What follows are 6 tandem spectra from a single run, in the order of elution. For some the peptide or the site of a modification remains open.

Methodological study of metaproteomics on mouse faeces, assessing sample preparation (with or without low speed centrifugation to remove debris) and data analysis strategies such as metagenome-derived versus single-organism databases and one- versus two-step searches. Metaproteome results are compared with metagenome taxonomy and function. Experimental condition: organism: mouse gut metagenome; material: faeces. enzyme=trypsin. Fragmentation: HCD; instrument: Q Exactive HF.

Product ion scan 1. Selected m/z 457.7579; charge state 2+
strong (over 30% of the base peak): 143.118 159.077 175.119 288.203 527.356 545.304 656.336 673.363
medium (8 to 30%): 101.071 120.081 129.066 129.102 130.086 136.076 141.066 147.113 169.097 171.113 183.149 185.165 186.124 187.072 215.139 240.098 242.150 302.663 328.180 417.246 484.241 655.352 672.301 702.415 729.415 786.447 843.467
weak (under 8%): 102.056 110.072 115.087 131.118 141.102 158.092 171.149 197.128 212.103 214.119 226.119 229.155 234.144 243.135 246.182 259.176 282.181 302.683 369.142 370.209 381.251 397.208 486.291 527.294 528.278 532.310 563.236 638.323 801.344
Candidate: AGIQQEIR
Estimated confidence: 0.98
Formula: C38H67N13O13
Stretches of unproven order: none
Peak identities: 175.119: y1; 288.203: y2; 417.246: y3; 545.304: y4; 673.363: y5; 786.447: y6; 843.467: y7; 129.066: b2; 242.150: b3; 370.209: b4; 158.092: y1-NH3; 527.294: y4-H2O; 528.278: y4-NH3; 655.352: y5-H2O; 656.336: y5-NH3; 328.180: y5-H2O++; 101.071: a2; 143.118: internal GI-CO; 171.113: internal GI; 215.139: internal EI-CO; 243.135: internal EI; 102.056: Imm-E

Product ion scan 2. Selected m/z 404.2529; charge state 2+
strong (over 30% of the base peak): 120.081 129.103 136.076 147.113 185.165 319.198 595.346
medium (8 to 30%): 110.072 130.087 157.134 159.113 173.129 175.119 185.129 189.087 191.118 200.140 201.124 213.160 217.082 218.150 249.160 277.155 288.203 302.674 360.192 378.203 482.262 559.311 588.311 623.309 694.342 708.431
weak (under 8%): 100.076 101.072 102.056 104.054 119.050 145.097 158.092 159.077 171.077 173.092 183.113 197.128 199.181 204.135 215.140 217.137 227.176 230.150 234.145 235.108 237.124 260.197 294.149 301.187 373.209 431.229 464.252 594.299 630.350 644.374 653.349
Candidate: no confident match

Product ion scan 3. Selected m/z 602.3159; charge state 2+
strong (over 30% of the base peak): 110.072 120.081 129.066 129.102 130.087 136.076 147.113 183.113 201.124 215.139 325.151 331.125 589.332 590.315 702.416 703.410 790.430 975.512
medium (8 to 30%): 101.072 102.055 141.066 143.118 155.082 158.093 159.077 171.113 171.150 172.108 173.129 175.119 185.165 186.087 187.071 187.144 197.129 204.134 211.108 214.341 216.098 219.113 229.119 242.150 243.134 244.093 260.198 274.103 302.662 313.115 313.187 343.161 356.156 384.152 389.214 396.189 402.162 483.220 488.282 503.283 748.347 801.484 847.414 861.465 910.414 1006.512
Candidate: EVNASLSGGELK
Estimated confidence: 0.99
Formula: C50H86N14O20
Stretches of unproven order: E1-V2, S5-L6, G8-E10
Peak identities: 147.113: y1; 260.198: y2; 503.283: y5; 590.315: y6; 790.430: y8; 861.465: y9; 975.512: y10; 229.119: b2; 343.161: b3; 129.102: y1-H2O; 130.087: y1-NH3; 211.108: b2-H2O; 325.151: b3-H2O; 396.189: b4-H2O; 483.220: b5-H2O; 102.055: a1; 201.124: a2; 244.093: internal GGE; 331.125: internal SGGE

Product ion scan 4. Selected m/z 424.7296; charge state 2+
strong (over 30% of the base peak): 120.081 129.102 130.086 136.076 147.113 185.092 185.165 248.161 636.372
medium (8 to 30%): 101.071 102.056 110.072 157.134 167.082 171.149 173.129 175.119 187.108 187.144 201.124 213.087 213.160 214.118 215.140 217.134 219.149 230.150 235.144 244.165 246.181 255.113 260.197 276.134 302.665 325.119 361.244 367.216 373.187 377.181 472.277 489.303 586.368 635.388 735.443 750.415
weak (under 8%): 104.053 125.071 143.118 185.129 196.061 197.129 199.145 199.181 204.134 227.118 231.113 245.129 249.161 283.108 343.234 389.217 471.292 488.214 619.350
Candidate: DPFQITK
Estimated confidence: 0.98
Formula: C39H61N9O12
Stretches of unproven order: none
Peak identities: 147.113: y1; 248.161: y2; 361.244: y3; 489.303: y4; 636.372: y5; 367.216: y6++; 213.087: b2; 488.214: b4; 129.102: y1-H2O; 130.086: y1-NH3; 230.150: y2-H2O; 343.234: y3-H2O; 471.292: y4-H2O; 472.277: y4-NH3; 619.350: y5-NH3; 185.092: a2; 187.144: internal IT-CO; 197.129: internal IT-H2O; 215.140: internal IT; 217.134: internal PF-CO; 245.129: internal PF; 276.134: internal FQ; 373.187: internal PFQ; 389.217: internal FQI; 101.071: Imm-Q; 120.081: Imm-F

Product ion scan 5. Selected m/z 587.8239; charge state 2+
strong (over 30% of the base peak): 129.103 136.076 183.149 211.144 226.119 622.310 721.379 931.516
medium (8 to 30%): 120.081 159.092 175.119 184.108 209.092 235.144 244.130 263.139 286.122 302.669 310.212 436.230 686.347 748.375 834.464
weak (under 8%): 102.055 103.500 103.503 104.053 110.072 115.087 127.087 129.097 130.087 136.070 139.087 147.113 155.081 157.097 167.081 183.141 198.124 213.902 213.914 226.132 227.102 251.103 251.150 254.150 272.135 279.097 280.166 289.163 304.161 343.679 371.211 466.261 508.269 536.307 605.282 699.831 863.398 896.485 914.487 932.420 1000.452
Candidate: DKPLVWFNR
Estimated confidence: 0.98
Formula: C56H83N15O13
Stretches of unproven order: D1-K2
Peak identities: 175.119: y1; 289.163: y2; 436.230: y3; 622.310: y4; 721.379: y5; 834.464: y6; 931.516: y7; 466.261: y7++; 244.130: b2; 272.135: y2-NH3; 605.282: y4-NH3; 914.487: y7-NH3; 226.119: b2-H2O; 227.102: b2-NH3; 536.307: b5-NH3; 183.149: internal PL-CO; 211.144: internal PL; 310.212: internal PLV; 120.081: Imm-F; 159.092: Imm-W

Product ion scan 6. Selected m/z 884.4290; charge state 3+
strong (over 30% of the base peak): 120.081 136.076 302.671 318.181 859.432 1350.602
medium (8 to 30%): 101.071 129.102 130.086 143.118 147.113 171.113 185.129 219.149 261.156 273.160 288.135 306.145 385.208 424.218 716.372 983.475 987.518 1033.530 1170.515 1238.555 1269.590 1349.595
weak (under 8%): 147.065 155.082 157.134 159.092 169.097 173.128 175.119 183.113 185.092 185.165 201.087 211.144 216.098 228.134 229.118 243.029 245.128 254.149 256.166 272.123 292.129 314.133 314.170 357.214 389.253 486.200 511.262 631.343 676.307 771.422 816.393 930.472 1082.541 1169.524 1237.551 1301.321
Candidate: not identified